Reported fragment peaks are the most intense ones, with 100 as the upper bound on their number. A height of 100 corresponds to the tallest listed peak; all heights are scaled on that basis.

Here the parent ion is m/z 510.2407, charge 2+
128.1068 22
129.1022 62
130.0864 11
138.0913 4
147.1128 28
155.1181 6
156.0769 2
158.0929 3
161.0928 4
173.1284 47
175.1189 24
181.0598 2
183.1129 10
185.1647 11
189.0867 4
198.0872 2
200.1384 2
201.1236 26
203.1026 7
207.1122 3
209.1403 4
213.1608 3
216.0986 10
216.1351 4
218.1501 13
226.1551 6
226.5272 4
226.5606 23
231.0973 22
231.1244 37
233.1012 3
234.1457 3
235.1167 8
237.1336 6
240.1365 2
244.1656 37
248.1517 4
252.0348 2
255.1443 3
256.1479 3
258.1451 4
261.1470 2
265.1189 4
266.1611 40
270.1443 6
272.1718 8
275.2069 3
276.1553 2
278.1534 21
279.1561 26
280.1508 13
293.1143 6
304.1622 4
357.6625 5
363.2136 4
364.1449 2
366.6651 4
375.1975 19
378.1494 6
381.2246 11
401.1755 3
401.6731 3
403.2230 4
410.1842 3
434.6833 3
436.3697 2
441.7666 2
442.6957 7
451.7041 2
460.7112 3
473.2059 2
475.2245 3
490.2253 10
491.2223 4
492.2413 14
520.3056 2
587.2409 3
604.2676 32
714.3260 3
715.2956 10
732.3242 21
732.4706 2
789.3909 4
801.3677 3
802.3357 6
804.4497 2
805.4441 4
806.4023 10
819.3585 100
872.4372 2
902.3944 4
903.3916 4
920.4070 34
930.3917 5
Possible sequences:
#1 VTSQNDAER | 0.99
PTMs: none | Elemental formula: C39H66N14O18 | Theoretical neutral mass: 1018.4680 Da | Bond coverage: 8 of 8 | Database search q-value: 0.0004 | Protein: Flagellin (Ferpe_1852, H9UEF9) | Residues: 293-301 | Taxon: Fervidobacterium pennivorans | Precursor neutral mass: 1018.467 Da | Residues the ladder does not order: none
Peak assignments: 819.3585 -> y7; 173.1284 -> a2; 920.4070 -> y8; 604.2676 -> y5; 201.1236 -> b2; 175.1189 -> y1; 732.3242 -> y6; 375.1975 -> y3; 490.2253 -> y4; 715.2956 -> y6-NH3; 183.1129 -> b2-H2O; 802.3357 -> y7-NH3; 270.1443 -> b3-H2O; 357.6625 -> y6-H2O 2+; 903.3916 -> y8-NH3; 366.6651 -> y6 2+; 902.3944 -> y8-H2O; 304.1622 -> y2; 587.2409 -> y5-NH3; 460.7112 -> y8 2+; 401.6731 -> y7-NH3 2+; 158.0929 -> y1-NH3; 714.3260 -> y6-H2O; 410.1842 -> y7 2+; 401.1755 -> y7-H2O 2+; 473.2059 -> y4-NH3; 451.7041 -> y8-H2O 2+

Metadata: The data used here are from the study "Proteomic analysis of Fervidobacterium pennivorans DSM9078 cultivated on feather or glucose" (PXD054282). Organism of origin: Fervidobacterium pennivorans DSM 9078. Sample conditions: strain: DSM 9078; genome: CP003260. Digestion protease: trypsin. Acquired on Orbitrap Exploris 480.